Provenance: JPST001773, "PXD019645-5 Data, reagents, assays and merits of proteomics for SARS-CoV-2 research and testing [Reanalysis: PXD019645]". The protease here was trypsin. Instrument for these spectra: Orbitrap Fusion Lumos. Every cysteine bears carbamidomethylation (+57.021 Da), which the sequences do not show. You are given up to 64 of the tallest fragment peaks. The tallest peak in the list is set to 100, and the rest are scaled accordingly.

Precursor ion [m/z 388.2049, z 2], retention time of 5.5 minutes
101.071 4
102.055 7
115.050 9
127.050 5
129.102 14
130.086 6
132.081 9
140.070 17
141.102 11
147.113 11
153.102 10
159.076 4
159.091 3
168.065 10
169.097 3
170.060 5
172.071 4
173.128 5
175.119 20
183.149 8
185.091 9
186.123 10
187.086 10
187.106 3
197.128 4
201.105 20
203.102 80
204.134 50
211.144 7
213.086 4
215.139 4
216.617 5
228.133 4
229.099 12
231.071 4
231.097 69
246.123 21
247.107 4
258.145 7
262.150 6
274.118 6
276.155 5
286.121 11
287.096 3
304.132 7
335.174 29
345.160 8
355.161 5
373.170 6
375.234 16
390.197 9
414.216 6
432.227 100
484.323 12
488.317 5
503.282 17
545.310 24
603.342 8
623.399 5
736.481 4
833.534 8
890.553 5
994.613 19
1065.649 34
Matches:
1) TEIPMGK (near certain)
PTMs: none; Matched intensity: 56%; Bonds covered: 5 of 6; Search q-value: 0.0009; Neutral mass: 774.395 Da; Stretches of unproven order: T1-E2
Assignments:
m/z 432.227: y(4)
m/z 203.102: a(2)
m/z 231.097: b(2)
m/z 204.134: y(2)
m/z 335.174: y(3)
m/z 545.310: y(5)
m/z 201.105: int(PM-28)
m/z 129.102: y(1)-18
m/z 229.099: int(PM)
m/z 286.121: int(PMG)
m/z 147.113: y(1)
m/z 186.123: y(2)-18
m/z 183.149: int(IP-28)
m/z 211.144: int(IP)
m/z 102.055: E immonium
m/z 414.216: y(4)-18
m/z 130.086: y(1)-17
m/z 216.617: y(4)^2+
m/z 213.086: b(2)-18
m/z 187.106: y(2)-17